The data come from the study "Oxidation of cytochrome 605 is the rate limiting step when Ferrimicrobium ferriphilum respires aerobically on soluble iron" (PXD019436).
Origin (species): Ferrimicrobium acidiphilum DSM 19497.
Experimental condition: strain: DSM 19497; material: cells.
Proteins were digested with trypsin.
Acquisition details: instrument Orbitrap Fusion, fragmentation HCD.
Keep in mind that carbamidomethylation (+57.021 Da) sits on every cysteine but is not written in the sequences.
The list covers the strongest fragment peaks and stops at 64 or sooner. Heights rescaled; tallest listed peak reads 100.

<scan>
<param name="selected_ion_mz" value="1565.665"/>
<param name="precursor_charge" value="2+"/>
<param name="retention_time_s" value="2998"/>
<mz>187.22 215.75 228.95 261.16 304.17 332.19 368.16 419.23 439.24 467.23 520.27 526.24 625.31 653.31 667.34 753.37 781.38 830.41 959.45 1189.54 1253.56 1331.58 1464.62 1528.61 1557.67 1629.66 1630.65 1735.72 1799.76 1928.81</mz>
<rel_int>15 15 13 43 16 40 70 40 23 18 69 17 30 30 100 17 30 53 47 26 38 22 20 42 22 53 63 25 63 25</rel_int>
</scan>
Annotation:
* 261.16 = y3
* 332.19 = y4
* 368.16 = b3
* 419.23 = y5
* 439.24 = a4
* 467.23 = b4
* 520.27 = y6
* 653.31 = b5
* 667.34 = y7
* 753.37 = a6
* 781.38 = b6
* 830.41 = y8
* 959.45 = y9
* 1253.56 = y11
* 1331.58 = b11
* 1464.62 = y13-CH4SO
* 1528.61 = y13
* 1629.66 = y14
* 1630.65 = y14 iso1
* 1799.76 = y16
* 1928.81 = y17
Shortlist:
#1 YGFVWQGNSYEGLTCDFM(ox)EYFTSAGGK | 99%
Mods: oxidation on M18 | Molecular formula: C142H192N32O45S2 | Share of listed intensity explained: 84% | Backbone bonds with an ion: 16 of 26 | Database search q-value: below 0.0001 | Species: Ferrimicrobium acidiphilum | Neutral mass: 3129.315 Da | Residues the ladder does not order: Y1-F3, G7-Y10, G12-L13, C15-D16, F17-M18, G25-K27